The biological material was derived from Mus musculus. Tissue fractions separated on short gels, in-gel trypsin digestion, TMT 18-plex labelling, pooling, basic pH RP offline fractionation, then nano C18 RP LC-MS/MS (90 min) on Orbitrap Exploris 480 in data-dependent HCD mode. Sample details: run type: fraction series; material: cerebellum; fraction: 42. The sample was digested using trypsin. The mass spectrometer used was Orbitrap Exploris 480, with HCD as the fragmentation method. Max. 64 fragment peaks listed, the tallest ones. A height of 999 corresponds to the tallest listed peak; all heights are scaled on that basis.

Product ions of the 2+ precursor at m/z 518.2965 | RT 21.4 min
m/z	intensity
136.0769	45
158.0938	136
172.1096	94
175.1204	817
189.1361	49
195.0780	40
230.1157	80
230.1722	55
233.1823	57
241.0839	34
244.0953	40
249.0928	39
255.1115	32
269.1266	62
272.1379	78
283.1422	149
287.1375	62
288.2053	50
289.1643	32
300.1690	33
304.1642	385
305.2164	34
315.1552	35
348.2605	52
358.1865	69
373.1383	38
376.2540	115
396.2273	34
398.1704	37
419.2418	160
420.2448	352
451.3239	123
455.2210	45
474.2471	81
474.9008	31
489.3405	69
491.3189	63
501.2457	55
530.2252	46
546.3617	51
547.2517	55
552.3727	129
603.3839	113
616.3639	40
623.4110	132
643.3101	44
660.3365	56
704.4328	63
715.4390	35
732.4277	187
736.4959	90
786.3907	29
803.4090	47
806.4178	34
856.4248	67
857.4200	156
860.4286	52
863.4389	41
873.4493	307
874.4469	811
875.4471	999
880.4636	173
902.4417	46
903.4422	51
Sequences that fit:
1. (tmtpro)-ALGGEER, confident, 99%
Chemical formula: C37[13C]7H75N11[15N]2O15 | Theoretical neutral mass: 1034.5681 Da | Bond coverage: 6 of 6 | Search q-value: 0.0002 | Precursor neutral mass: 1034.578 Da
Marked peaks: 158.0938 is y1-NH3 | 175.1204 is y1 | 244.0953 is internal GGE | 287.1375 is y2-NH3 | 304.1642 is y2 | 305.2164 is cleaved tag | 348.2605 is a1 | 373.1383 is internal GGEE | 376.2540 is b1 | 489.3405 is b2 | 530.2252 is y5-NH3 | 546.3617 is b3 | 547.2517 is y5 | 603.3839 is b4 | 643.3101 is y6-NH3 | 660.3365 is y6 | 704.4328 is a5 | 732.4277 is b5